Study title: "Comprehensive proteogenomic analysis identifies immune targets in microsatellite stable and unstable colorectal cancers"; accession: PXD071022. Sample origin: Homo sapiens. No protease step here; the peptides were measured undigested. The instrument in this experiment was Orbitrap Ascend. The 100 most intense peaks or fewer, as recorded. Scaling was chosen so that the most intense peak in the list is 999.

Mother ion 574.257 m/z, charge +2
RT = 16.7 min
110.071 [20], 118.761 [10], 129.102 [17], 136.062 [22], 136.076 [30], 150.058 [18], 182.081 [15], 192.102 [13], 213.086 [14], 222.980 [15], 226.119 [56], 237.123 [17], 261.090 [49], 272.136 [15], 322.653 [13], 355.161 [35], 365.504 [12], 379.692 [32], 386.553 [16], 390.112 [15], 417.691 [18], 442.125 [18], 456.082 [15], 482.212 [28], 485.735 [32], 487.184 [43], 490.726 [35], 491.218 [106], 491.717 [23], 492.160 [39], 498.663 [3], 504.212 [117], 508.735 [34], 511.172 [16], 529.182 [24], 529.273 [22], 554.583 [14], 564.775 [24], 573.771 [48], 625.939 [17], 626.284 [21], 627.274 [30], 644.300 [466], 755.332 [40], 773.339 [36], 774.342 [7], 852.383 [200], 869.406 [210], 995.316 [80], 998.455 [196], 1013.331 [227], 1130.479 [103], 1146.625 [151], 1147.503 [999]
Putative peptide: RDKEDPQEM
How sure: 99%
Elemental formula: C45H74N14O19S | Explained intensity: 69% | Protein's organism: Homo sapiens | Precursor neutral mass: 1146.499 Da | Residues the ladder does not order: R1-D2, K3-E4, P6-Q7
Peak labels:
- 150.058: y1
- 504.212: y4
- 272.136: b2
- 529.273: b4
- 644.300: b5
- 322.653: b5++
- 869.406: b7
- 998.455: b8
- 261.090: y2-H2O
- 487.184: y4-NH3
- 626.284: b5-H2O
- 627.274: b5-NH3
- 852.383: b7-NH3
- 490.726: b8-H2O++
- 491.218: b8-NH3++
- 1147.503: prec
- 213.086: int DP
- 226.119: int PQ
- 355.161: int PQE
- 491.717: b8-NH3++ iso1